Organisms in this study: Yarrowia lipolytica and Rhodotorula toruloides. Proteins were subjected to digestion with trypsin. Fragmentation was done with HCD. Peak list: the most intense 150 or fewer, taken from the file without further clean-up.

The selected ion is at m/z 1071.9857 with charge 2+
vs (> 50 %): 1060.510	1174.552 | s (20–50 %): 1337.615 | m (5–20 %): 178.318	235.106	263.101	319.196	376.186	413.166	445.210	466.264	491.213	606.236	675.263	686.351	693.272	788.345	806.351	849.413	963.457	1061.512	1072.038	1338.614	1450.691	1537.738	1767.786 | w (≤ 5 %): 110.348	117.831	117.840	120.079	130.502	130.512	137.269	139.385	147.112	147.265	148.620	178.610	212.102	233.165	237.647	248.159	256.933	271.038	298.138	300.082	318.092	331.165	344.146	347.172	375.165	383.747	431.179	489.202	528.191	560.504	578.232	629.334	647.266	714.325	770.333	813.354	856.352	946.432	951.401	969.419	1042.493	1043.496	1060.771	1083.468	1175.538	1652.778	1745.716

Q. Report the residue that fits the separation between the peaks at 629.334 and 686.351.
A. Difference 57.017, in line with glycine (G) (residue mass 57.021).

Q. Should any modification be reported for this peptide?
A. No modifications to list.

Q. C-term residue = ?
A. Lysine, i.e. K.

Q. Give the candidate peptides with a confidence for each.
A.
  DFIDDSLYNPNYGYFATK (confidence 0.99)

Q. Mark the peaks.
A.
y9 1060.510
y10 1174.552
y11 1337.615
a2 235.106
y6 686.351
b2 263.101
y4 466.264
b6 693.272
y12 1450.691
b6-H2O 675.263
y7 849.413
y15 1767.786
b3 376.186
y13 1537.738
b7 806.351
b4 491.213
y3 319.196
b7-H2O 788.345
b5 606.236
y9 13C 1061.512
y11 13C 1338.614
y8 963.457
b8 969.419
y2 248.159
int(IDD) 344.146
int(DDS) 318.092
int(IDDS) 431.179
y5 629.334
y9-H2O 1042.493
y14 1652.778
y8-NH3 946.432
b9 1083.468
y1 147.112
y9-H2O 13C 1043.496
b8-H2O 951.401
int(NP) 212.102
int(DDS-H2O) 300.082
int(YNP) 375.165
imm. F 120.079

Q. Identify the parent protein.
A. type II protein arginine methyltransferase (Rt10032_c06g2970, A0A511KEZ9, Rhodotorula toruloides), residues 82 to 99 (shared; other genes: 3).

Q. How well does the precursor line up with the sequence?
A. Theory gives m/z 1071.9864; the error is then -0.6 ppm.

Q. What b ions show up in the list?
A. b2, b3, b4, b5, b6, b7, b8 and b9.

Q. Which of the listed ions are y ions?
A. y1, y2, y3, y4, y5, y6, y7, y8, y9, y10, y11, y12, y13, y14 and y15.